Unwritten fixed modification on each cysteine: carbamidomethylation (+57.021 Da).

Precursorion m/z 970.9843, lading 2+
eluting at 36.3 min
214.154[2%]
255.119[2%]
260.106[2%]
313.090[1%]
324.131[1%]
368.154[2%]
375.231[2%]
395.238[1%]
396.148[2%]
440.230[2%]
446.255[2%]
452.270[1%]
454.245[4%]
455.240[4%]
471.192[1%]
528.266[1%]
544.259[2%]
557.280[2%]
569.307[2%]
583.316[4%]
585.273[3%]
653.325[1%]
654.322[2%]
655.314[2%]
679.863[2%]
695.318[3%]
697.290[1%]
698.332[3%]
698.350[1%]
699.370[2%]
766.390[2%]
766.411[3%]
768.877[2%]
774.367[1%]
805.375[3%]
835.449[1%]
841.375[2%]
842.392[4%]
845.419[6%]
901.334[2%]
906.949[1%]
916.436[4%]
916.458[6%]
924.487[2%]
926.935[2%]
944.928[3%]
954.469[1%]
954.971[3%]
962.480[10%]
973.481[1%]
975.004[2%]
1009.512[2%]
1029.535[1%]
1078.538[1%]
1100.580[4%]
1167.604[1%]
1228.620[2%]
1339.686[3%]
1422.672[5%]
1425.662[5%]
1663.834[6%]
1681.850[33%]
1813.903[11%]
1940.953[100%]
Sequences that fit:
#1 GAMPVEQQALAFDHADLK: firm
PTMs: none
Elemental formula: C85H133N23O27S
Calculated monoisotopic mass: 1939.9462 Da
Precursor mass error: +4.0 ppm
Share of listed intensity explained: 66%
Bond coverage: 12 of 17
Organism: Caulobacter vibrioides
Measured neutral mass: 1939.954 Da
Peaks accounted for: b3 260.106, int(DHA) 324.131, y3 375.231, y4 446.255, y5 583.316, b6 585.273, int(PVEQQA) 653.325, b7-H2O 695.318, y6 698.350, b8 841.375, y7 845.419, y16²⁺ 906.949, y8 916.458, parent-NH3²⁺ 962.480, y9 1029.535, b11-H2O 1078.538, y10 1100.580, y11 1228.620, y12-NH3 1339.686, y15-H2O 1663.834, y15 1681.850, parent 1940.953

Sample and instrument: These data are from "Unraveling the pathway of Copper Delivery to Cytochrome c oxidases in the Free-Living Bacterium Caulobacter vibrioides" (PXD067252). The sample was prepared from Caulobacter vibrioides NA1000. Sample conditions: strain: NA1000; material: whole cells. Proteins were proteolysed with trypsin. For these measurements the instrument was timsTOF Pro.